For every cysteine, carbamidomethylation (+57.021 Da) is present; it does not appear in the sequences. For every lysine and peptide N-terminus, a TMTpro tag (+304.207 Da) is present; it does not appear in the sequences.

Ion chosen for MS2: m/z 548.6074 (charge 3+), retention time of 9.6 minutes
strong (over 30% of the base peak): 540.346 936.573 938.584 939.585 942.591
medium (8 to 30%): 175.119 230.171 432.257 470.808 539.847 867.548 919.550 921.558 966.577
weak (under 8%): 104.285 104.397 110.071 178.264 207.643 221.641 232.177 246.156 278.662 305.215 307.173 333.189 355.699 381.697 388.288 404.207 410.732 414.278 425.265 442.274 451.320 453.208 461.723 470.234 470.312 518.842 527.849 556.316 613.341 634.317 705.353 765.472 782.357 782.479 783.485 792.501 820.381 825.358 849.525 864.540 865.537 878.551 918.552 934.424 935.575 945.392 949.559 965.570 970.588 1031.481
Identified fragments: 110.071 [Imm-H]; 175.119 [y1]; 221.641 [b1++]; 278.662 [b2++]; 305.215 [intact tag]; 307.173 [b3++]; 355.699 [b4++]; 404.207 [b5-NH3++]; 414.278 [a1]; 432.257 [y4]; 442.274 [b1]; 461.723 [b6-NH3++]; 470.234 [b6++]; 556.316 [b2]; 613.341 [b3]; 634.317 [y6]; 705.353 [y7]; 820.381 [y8]; 934.424 [y9]; 1031.481 [y10]
Possible sequences: {"HNGPNDASDGTVR": "90%"}
Modifications: only the fixed ones
Error: +1.2 ppm
Bonds covered: 9 of 12
From protein: Heterogeneous nuclear ribonucleoprotein H3 (Hnrnph3, D3Z3N4)
Position in protein: 7-19
Protein's organism: Mus musculus
Observed mass: 1642.800 Da

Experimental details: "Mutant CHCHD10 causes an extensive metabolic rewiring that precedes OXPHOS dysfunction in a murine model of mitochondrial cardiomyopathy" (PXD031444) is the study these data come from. The biological source of the sample is Mus musculus. Sample conditions: material: heart. The digesting enzyme was trypsin. Data were collected with HCD fragmentation on Orbitrap Fusion Lumos.